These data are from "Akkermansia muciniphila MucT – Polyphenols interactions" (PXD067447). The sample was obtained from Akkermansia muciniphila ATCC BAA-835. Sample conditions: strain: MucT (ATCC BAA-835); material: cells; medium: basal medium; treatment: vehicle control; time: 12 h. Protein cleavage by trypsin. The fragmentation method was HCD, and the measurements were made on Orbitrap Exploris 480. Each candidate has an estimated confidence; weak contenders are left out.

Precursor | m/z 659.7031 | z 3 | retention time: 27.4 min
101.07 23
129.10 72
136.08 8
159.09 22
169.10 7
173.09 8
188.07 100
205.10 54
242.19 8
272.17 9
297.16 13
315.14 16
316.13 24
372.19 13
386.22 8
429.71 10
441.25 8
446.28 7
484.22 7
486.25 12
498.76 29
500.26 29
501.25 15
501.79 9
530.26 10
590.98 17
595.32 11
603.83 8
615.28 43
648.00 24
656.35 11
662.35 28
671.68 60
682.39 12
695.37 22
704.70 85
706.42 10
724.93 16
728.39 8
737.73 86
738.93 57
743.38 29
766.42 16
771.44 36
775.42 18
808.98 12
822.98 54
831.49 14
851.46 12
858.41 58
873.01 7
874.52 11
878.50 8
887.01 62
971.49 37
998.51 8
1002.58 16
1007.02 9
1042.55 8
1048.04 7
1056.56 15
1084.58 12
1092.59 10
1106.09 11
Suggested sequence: LKKADSGAPPLRELPAQW
Match confidence: highly likely
PTMs: none; Molecular formula: C90H145N25O25; Monoisotopic mass: 1976.0843 Da; Mass error: +1.6 ppm; Matched intensity: 34%; Bond coverage: 7 of 17; Organism: Akkermansia muciniphila; Precursor neutral mass: 1976.087 Da; Residues the ladder does not order: L1-K2, K3-A8, P9-R12, P15-A16
Peak assignments:
b17++	887.01
b14++	738.93
y1	205.10
b16++	822.98
b8	771.44
y6	743.38
y2-NH3	316.13
imm Q	101.07
imm W	159.09
y2-H2O	315.14
y4	501.25
internal PAQ	297.16
b13++	682.39
b9-NH3	851.46
y10-NH3++	595.32
internal PPLREL	706.42
y9-NH3	1092.59
b2	242.19
y10++	603.83
b8++	386.22
b17-NH3++	878.50
y4-NH3	484.22